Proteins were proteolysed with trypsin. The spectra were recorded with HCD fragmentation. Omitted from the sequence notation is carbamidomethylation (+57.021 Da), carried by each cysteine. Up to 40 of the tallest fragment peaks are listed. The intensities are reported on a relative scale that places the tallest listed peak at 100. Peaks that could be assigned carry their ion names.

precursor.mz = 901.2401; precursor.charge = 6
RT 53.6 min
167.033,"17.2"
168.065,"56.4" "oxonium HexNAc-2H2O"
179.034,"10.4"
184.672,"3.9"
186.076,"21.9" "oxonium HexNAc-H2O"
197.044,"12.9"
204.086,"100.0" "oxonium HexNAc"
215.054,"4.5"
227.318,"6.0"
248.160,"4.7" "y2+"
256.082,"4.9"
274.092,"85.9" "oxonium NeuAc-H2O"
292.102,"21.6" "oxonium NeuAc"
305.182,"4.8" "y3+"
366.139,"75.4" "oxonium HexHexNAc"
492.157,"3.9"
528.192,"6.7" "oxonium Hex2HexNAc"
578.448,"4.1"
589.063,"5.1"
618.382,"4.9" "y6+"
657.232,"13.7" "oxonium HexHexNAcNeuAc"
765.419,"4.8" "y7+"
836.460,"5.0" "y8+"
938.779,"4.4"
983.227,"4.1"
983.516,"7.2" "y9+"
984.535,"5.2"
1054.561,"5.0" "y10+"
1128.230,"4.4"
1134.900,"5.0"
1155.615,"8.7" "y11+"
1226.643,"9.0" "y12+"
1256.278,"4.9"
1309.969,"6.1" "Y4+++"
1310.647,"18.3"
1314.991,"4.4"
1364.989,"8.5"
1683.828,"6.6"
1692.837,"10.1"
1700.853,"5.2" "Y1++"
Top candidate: QLAHQSN[+2204.7724]STNIFFSPVSIATAFAM[+15.9949]LSLGTK
Confidence in the match: 0.90
Calculated monoisotopic mass: 5401.3951 Da
Error: +0.3 ppm
Matched intensity: 75%
Bond coverage: 9 of 29
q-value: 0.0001
Observed mass: 5401.397 Da